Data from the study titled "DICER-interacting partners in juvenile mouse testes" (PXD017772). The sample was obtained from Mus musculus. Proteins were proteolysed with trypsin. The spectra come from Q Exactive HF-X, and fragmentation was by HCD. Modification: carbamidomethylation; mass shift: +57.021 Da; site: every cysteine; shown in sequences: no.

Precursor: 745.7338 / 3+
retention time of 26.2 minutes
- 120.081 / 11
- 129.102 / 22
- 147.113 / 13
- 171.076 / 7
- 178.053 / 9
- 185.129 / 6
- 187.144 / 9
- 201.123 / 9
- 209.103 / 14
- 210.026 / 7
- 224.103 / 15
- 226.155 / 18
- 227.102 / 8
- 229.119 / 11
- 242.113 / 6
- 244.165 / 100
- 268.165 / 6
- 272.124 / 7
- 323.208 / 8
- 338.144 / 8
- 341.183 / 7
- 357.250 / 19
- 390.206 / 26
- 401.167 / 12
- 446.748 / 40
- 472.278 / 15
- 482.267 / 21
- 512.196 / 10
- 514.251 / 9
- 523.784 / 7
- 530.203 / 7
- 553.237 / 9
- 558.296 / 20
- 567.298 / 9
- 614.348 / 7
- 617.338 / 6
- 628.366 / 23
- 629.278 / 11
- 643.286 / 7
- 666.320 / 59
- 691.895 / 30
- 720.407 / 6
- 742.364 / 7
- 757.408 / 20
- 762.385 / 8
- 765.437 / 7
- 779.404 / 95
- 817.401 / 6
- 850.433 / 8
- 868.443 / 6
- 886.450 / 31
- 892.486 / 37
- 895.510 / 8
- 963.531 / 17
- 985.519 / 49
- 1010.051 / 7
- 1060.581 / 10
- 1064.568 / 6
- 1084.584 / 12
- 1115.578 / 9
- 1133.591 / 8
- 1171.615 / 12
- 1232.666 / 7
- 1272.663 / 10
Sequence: AHETNLLIATSVVEEGVDIPK (99%)
Modifications: none
Share of listed intensity explained: 74%
Backbone bonds with an ion: 17 of 20
Taxon: Mus musculus
Measured neutral mass: 2234.180 Da
Fragment ions: {"147.11": "y1", "244.17": "y2", "357.25": "y3", "472.28": "y4", "628.37": "y6", "757.41": "y7", "886.45": "y8", "985.52": "y9", "1084.58": "y10", "1171.62": "y11", "1272.66": "y12", "209.10": "b2", "338.14": "b3", "553.24": "b5", "666.32": "b6", "779.40": "b7", "390.21": "b7^2+", "892.49": "b8", "446.75": "b8^2+", "963.53": "b9", "482.27": "b9^2+", "1064.57": "b10", "129.10": "y1-H2O", "226.16": "y2-H2O", "868.44": "y8-H2O", "762.39": "b7-NH3", "523.78": "b10-H2O^2+", "1133.59": "b11-H2O", "567.30": "b11-H2O^2+", "1232.67": "b12-H2O", "185.13": "internal-IA", "201.12": "internal-VE-CO", "229.12": "internal-VE", "272.12": "internal-GVD", "401.17": "internal-EGVD"}